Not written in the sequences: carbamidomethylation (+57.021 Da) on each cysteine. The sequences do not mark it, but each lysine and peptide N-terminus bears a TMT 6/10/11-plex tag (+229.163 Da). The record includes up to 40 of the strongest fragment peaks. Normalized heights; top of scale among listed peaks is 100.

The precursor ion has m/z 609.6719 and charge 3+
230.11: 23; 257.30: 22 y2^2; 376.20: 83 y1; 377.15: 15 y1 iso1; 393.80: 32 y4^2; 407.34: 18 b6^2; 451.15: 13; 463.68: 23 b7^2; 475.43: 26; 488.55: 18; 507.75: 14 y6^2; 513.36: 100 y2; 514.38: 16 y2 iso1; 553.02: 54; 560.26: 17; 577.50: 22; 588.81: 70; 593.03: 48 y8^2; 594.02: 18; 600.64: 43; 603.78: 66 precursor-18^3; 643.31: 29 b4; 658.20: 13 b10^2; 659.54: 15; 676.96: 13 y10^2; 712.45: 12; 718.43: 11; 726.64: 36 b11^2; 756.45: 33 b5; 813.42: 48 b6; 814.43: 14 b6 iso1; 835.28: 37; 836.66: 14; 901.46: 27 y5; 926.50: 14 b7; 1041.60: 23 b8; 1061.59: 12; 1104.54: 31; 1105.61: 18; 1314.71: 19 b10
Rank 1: MNPALGIDCLHK (confidence 99%)
PTMs: only the fixed ones | Chemical formula: C74[13C]8H137N19[15N]2O21S2 | Calculated monoisotopic mass: 1825.9948 Da | Precursor mass error: -0.5 ppm | Explained intensity: 61% | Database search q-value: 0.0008 | Source protein: T-complex protein 1 subunit epsilon (CCT5, P48643) | Position in protein: 485-496 | Protein's organism: Homo sapiens | Residues the ladder does not order: M1-N2, P3-A4, C9-L10

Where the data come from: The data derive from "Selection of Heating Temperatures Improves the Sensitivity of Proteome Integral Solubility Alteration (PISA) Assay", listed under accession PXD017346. The sample analysed here came from Homo sapiens. The sample: material: cell line lysate. The digesting enzyme was trypsin. The instrument in this experiment was Orbitrap Fusion; ions were fragmented by CID. Fragment tolerance: 0.5 m/z.